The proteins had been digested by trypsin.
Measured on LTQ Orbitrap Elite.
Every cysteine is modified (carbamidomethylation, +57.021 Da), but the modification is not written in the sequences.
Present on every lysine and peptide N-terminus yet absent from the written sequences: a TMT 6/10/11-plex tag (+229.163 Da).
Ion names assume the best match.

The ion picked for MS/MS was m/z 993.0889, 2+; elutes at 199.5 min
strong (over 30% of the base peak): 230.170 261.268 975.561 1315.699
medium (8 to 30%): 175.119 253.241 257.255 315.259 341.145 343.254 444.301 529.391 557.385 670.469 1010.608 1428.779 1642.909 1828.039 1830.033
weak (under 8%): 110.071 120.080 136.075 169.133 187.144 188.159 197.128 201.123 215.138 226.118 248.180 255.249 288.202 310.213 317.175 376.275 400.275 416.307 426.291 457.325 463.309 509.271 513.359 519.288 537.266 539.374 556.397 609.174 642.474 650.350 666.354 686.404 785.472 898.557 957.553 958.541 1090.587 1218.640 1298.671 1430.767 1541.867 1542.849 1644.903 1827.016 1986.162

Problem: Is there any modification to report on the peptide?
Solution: None.

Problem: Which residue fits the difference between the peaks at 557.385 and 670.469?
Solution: A gap of 113.084 fits leucine or isoleucine (L/I), residue mass 113.084.

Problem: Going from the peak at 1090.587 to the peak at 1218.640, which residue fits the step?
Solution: The distance between the peaks is 128.053, which fits the residue mass of glutamine (Q), 128.059.

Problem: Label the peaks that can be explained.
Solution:
m/z 175.119: y1 +R
m/z 288.202: y2 +L
m/z 519.288: y5 +SGS
m/z 666.354: y6 +F
m/z 975.561: y9 +PVL
m/z 1090.587: y10 +D
m/z 1218.640: y11 +Q
m/z 1315.699: y12 +P
m/z 1428.779: y13 +L
m/z 1541.867: y14 +I
m/z 1642.909: y15 +T
m/z 343.254: b1 +L
m/z 444.301: b2 +T
m/z 557.385: b3 +I
m/z 670.469: b4 +L
m/z 1010.608: b7 +PQD
m/z 957.553: y9-H2O
m/z 958.541: y9-NH3
m/z 1298.671: y12-NH3
m/z 426.291: b2-H2O
m/z 539.374: b3-H2O
m/z 315.259: a1
m/z 416.307: a2
m/z 529.391: a3
m/z 642.474: a4
m/z 169.133: internal PV-CO
m/z 187.144: internal TI-CO
m/z 197.128: internal PV
m/z 201.123: internal SL
m/z 215.138: internal TI
m/z 226.118: internal PQ
m/z 310.213: internal PVL
m/z 341.145: internal PQD
m/z 537.266: internal PQDPV
m/z 650.350: internal PQDPVL
m/z 120.080: immonium F
m/z 230.170: tag ion

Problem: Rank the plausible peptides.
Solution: LTILPQDPVLFSGSLR
P(correct): 95%

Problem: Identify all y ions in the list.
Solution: y1, y2, y5, y6, y9, y10, y11, y12, y13, y14 and y15.

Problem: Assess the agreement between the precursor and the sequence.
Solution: Computed m/z 993.0853, giving +3.6 ppm error.

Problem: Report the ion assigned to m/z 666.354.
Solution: m/z 666.354 is labelled y6, which refers to the last 6 residues (FSGSLR), charge 1+.